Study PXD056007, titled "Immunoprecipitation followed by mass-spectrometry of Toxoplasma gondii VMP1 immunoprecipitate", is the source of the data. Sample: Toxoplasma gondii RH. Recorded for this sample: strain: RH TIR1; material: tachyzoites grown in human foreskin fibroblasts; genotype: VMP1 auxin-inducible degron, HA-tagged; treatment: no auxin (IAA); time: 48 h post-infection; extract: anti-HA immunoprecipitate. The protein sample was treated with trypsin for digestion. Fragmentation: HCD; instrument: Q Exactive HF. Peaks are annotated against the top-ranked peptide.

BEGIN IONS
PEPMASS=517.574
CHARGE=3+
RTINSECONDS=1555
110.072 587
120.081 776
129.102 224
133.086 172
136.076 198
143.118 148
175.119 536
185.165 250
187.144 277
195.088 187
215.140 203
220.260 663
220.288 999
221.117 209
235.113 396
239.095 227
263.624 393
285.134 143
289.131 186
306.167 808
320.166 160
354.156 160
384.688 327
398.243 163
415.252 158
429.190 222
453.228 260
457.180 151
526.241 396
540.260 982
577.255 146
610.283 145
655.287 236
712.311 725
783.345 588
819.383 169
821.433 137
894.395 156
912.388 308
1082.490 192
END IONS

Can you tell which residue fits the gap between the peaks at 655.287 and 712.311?
The match is glycine (G): gap 57.024, residue mass 57.021.

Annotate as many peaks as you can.
imm(H) (110.072), imm(F) (120.081), y1 (175.119), internal HG (195.088), b4 2+ (235.113), b5 2+ (263.624), internal FH (285.134), y2-NH3 (289.131), b6 2+ (320.166), b7 2+ (384.688), internal SFHG (429.190), y3 (453.228), b5 (526.241), y4 (540.260), y11 2+ (610.283), y5 (655.287), y6 (712.311), y7 (783.345), y8 (912.388), y10 (1082.490)

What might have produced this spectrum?
  PSFHGLEAGDSFMR, probability 0.99

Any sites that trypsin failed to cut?
No missed sites.

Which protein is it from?
Polymorphic pseudokinase ROP5 (ROP5, F2YGR7), residues 169 to 182; number of other genes with the same peptide: 5.

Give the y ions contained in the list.
y1, y3, y4, y5, y6, y7, y8, y10 and y11.

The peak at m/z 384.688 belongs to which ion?
Ion: b7 2+. m/z: 384.688. Corresponds to the first 7 residues (PSFHGLE), charge 2+.